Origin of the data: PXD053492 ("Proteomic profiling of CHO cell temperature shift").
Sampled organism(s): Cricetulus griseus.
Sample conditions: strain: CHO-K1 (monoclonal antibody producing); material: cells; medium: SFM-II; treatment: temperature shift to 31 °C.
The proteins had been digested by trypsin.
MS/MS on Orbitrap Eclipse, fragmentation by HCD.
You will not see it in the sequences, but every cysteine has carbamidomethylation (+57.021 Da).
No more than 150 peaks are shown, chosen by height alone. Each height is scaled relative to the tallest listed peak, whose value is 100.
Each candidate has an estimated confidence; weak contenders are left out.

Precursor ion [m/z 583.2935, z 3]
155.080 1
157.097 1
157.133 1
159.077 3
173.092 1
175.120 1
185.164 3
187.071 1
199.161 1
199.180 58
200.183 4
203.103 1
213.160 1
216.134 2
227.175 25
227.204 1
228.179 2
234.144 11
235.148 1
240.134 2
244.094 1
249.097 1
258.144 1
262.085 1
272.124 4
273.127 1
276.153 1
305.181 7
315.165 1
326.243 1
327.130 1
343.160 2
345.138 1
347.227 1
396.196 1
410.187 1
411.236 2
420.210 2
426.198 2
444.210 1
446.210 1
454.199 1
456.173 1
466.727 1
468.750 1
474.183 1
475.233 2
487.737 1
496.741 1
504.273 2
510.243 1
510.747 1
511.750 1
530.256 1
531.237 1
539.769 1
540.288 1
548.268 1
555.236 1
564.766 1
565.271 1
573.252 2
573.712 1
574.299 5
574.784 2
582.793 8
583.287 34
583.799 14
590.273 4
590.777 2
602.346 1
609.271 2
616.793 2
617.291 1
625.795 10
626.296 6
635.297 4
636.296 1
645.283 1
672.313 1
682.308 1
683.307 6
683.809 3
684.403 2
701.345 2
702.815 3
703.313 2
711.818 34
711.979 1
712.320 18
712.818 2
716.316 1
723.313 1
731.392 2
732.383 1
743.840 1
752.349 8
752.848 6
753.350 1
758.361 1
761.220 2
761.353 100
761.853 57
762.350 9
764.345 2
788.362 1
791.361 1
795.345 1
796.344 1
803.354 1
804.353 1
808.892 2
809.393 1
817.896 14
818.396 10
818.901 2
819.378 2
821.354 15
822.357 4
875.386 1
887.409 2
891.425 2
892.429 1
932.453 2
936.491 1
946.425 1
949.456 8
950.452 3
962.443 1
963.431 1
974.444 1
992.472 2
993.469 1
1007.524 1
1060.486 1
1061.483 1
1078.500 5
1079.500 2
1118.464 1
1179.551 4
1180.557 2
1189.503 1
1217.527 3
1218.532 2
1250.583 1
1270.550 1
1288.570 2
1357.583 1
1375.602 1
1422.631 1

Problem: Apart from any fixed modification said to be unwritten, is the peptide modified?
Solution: Negative.

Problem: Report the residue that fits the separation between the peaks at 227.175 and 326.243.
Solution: That is a gap of 99.068, so it matches valine (V) (residue mass 99.068).

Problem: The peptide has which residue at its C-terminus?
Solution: Lysine, i.e. K.

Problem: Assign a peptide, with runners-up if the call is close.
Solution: IIVGDATEKGESQDASK
Conf.: confident, 99%

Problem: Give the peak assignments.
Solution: {"155.080": "internal AT-18", "157.097": "internal VG", "159.077": "internal AS", "173.092": "internal AT", "185.164": "internal IV-28", "187.071": "internal DA", "199.180": "a_2", "200.183": "a_2 M+1", "213.160": "internal IV", "216.134": "y_2-18", "227.175": "b_2", "228.179": "b_2 M+1", "234.144": "y_2", "235.148": "y_2 M+1", "240.134": "internal EK-18", "244.094": "internal QD", "258.144": "internal EK", "272.124": "internal VGD", "273.127": "internal VGD M+1", "305.181": "y_3", "315.165": "internal EKG", "326.243": "b_3", "327.130": "internal ESQ-18", "343.160": "internal VGDA", "345.138": "internal ESQ", "420.210": "y_4", "444.210": "internal EKGE", "475.233": "y_9^2", "530.256": "y_5-18", "531.237": "y_5-17", "548.268": "y_5", "590.273": "y_11^2", "590.777": "y_11^2 M+1", "616.793": "y_12-18^2", "617.291": "y_12-18^2 M+1", "625.795": "y_12^2", "626.296": "y_12^2 M+1", "635.297": "y_6", "636.296": "y_6 M+1", "683.307": "y_13^2", "683.809": "y_13^2 M+1", "702.815": "y_14-18^2", "703.313": "y_14-18^2 M+1", "711.818": "y_14^2", "712.320": "y_14^2 M+1", "712.818": "y_14^2 M+2", "752.349": "y_15-18^2", "752.848": "y_15-18^2 M+1", "753.350": "y_15-18^2 M+2", "761.353": "y_15^2", "761.853": "y_15^2 M+1", "762.350": "y_15^2 M+2", "764.345": "y_7", "803.354": "y_8-18", "804.353": "y_8-18 M+1", "808.892": "y_16-18^2", "809.393": "y_16-18^2 M+1", "817.896": "y_16^2", "818.396": "y_16^2 M+1", "818.901": "y_16^2 M+2", "821.354": "y_8", "822.357": "y_8 M+1", "949.456": "y_9", "950.452": "y_9 M+1", "1060.486": "y_10-18", "1061.483": "y_10-18 M+1", "1078.500": "y_10", "1079.500": "y_10 M+1", "1179.551": "y_11", "1180.557": "y_11 M+1", "1250.583": "y_12", "1422.631": "y_14"}